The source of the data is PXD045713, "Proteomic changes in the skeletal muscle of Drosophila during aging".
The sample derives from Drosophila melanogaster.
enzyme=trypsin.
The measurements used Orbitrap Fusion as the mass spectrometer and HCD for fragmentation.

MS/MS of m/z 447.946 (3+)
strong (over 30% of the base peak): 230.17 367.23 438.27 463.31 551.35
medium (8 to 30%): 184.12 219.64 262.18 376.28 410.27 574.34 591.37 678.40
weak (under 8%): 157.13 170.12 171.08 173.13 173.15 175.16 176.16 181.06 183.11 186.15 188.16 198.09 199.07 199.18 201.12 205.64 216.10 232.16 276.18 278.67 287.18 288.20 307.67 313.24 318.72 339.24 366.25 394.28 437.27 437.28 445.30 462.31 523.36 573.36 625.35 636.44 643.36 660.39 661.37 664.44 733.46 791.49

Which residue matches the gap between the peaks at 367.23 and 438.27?
gap=71.04; residue=alanine (A); residue mass=71.04

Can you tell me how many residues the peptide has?
It contains 8 residues.

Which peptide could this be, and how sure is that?
1. [TMT6plex]-HALISQSK[TMT6plex] [99%]

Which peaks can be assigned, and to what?
438.27  b2
551.35  b3
463.31  y2
367.23  b1
230.17  intact tag
376.28  y1
678.40  y4
219.64  b2 2+
574.34  y3-NH3
591.37  y3
410.27  a2
184.12  b1 2+
523.36  a3
287.18  y3-H2O 2+
339.24  a1
276.18  b3 2+
216.10  int(SQ)
664.44  b4
232.16  y2 2+
661.37  y4-NH3
660.39  y4-H2O
201.12  int(IS)
733.46  b5-H2O
445.30  y2-H2O
573.36  y3-H2O
636.44  a4
173.13  int(IS-CO)
198.09  int(SQ-H2O)
791.49  y5
183.11  int(IS-H2O)

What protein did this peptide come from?
Succinate--CoA ligase [ADP/GDP-forming] subunit alpha, mitochondrial (Scsalpha1, Q94522), residues 139 to 146.